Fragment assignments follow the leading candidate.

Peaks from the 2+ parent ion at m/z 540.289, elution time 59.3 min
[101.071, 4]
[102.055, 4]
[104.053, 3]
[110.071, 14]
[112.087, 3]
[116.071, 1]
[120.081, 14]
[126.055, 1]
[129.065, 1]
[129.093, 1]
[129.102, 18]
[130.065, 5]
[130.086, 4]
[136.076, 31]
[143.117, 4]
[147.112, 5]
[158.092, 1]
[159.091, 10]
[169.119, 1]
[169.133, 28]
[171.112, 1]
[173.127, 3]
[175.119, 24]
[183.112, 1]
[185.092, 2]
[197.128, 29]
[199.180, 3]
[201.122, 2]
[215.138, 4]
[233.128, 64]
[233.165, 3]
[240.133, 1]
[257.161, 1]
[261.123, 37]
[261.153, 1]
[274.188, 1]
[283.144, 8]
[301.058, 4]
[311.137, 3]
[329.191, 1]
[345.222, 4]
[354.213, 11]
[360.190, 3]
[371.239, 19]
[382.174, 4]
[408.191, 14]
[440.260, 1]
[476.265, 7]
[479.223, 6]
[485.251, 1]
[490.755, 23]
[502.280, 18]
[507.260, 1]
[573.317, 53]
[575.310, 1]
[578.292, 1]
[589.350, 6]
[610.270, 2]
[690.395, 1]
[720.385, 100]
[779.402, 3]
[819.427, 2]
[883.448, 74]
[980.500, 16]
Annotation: 104.05 (immonium M), 112.09 (immonium R-17), 120.08 (immonium F), 136.08 (immonium Y), 158.09 (y1-17), 169.13 (a2), 175.12 (y1), 197.13 (b2), 233.13 (internal PY-28), 257.16 (y2-17), 261.12 (internal PY), 274.19 (y2), 283.14 (internal YF-28), 311.14 (internal YF), 354.21 (y3-17), 360.19 (b3), 371.24 (y3), 382.17 (internal YFA), 408.19 (internal PYF), 485.25 (y4-17), 490.76 (y8^2), 502.28 (y4), 507.26 (b4), 573.32 (y5), 578.29 (b5), 610.27 (internal PYFAM), 720.39 (y6), 883.45 (y7), 980.50 (y8)
Likeliest peptide: VPYFAMPVR
Reliability: 99%
Modifications: none; Elemental formula: C52H78N12O11S; Intensity explained: 82%; Source protein: Ciliary microtubule inner protein 2C (CIMIP2C, A6NJV1); Protein positions: 135-143; Species: Homo sapiens

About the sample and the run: This one is from Homo sapiens. Sample details: material: ejaculated spermatozoa. Proteolysis: trypsin. The method of fragmentation was HCD.